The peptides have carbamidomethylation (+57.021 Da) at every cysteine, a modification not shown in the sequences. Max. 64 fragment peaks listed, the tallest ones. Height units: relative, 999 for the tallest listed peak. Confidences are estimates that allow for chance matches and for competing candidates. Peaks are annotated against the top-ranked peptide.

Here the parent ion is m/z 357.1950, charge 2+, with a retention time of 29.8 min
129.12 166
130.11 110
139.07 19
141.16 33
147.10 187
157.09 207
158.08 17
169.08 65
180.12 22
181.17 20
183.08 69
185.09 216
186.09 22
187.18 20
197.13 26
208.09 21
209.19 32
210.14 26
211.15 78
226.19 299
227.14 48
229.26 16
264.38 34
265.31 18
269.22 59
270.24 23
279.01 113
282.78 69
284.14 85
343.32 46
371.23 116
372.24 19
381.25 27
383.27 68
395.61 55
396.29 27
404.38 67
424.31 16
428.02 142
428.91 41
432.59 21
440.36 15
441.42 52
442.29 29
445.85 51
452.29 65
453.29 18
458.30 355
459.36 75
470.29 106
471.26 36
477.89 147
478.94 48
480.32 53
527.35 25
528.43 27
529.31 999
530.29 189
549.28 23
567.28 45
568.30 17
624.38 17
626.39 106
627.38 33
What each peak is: 129.12 is y1-H2O, 147.10 is y1, 157.09 is a2, 185.09 is b2, 226.19 is y2-H2O, 343.32 is y3, 371.23 is b4, 372.24 is b4 13C, 452.29 is b5-H2O, 453.29 is b5-H2O 13C, 458.30 is y4, 459.36 is y4 13C, 470.29 is b5, 471.26 is b5 13C, 529.31 is y5, 530.29 is y5 13C, 549.28 is b6-H2O, 567.28 is b6, 568.30 is b6 13C, 626.39 is y6, 627.38 is y6 13C
Candidate: SPADVPK
P(correct): 99%
Modifications: none; Elemental formula: C31H52N8O11; Theoretical neutral mass: 712.3756 Da; Precursor error: -0.2 ppm; Explained intensity: 63%; Bond coverage: 6 of 6; Taxon: Bdellovibrio bacteriovorus; Order not fixed by the main ion series: none

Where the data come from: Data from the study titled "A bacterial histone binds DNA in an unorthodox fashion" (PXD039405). Sample details: organism: Bdellovibrio bacteriovorus; material: cells; extract: sucrose gradient top fraction (soluble cytosolic proteins); method: LTQ Orbitrap Velos, CID, 120 min stepped gradient. The protein sample was treated with trypsin for digestion. Peptide fragmentation: CID. Fragments were measured at unit resolution, so match them within 0.5 m/z.